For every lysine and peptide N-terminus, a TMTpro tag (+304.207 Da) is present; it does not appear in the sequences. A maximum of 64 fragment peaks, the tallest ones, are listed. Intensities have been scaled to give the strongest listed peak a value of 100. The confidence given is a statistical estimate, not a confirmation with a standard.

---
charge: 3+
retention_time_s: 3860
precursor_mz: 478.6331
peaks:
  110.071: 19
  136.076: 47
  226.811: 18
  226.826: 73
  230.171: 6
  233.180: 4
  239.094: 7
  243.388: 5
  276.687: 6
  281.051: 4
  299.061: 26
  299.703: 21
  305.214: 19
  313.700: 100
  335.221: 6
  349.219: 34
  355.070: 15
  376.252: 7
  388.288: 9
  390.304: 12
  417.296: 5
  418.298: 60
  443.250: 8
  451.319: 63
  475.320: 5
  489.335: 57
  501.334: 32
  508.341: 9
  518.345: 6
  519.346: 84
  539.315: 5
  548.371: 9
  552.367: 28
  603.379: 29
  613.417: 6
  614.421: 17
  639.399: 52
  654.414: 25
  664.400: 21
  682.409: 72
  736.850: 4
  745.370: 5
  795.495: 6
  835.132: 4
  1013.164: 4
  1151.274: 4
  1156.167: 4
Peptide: LTYISTK - confident, 98%
Chemical formula: C54[13C]14H114N10[15N]4O18
Precursor error: -0.8 ppm
Backbone bonds with an ion: 6 of 6
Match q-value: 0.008
Organism: Bdellovibrio bacteriovorus
Residues whose order the peaks leave open: none
Fragment matches: 451.319 = y1; 552.367 = y2; 276.687 = y2^2; 639.399 = y3; 418.298 = b1; 519.346 = b2; 682.409 = b3; 795.495 = b4; 501.334 = b2-H2O; 664.400 = b3-H2O; 390.304 = a1; 654.414 = a3; 136.076 = imm(Y); 305.214 = intact tag

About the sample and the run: The sample under study is from Bdellovibrio bacteriovorus HD100. The sample: strain: HD100 and K-12 MG1655; material: cell pellet; genotype: wild type; medium: Ca/HEPES buffer. Peptides were produced with trypsin as the protease. Instrument: Orbitrap Fusion Lumos.